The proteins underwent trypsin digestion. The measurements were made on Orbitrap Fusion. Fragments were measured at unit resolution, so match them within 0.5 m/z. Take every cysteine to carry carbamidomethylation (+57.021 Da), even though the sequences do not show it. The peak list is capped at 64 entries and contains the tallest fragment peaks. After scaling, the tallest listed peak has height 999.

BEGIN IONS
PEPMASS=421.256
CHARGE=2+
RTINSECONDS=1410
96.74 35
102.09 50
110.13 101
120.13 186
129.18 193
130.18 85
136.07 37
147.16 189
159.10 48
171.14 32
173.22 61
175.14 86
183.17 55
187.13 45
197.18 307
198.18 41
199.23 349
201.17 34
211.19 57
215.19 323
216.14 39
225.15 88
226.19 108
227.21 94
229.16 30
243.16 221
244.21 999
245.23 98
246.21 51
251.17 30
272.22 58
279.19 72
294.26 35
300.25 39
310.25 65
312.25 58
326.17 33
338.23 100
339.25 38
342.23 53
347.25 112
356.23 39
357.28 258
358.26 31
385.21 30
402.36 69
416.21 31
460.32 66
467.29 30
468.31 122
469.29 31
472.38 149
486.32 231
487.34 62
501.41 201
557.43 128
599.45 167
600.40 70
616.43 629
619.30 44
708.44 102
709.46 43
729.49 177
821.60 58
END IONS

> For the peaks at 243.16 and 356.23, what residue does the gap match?
The two peaks differ by 113.07; this matches leucine or isoleucine (L/I), residue mass 113.08.

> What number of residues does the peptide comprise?
It contains 7 residues.

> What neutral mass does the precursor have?
Computed: 840.497 Da. Method: (m/z − 1.00728) × 2.

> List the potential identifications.
ELIEIPK
Conf.: very high
Lower-ranked matches: none close

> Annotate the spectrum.
244.21	y2
215.19	a2
357.28	y3
486.32	y4
243.16	b2
129.18	y1-H2O
147.16	y1
599.45	y5
226.19	y2-H2O
338.23	b3-H2O
225.15	b2-H2O
600.40	y5 iso1
487.34	y4 iso1
102.09	a1
356.23	b3
300.25	y5++
358.26	y3 iso1
467.29	b4-H2O

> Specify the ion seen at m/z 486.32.
That peak, m/z 486.32, is y4: the last 4 residues (EIPK), charge 1+.

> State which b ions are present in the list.
b2 and b3.

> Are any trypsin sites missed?
It has none.

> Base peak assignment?
Ion: y2. m/z: 244.21. Corresponds to the last 2 residues (PK), charge 1+.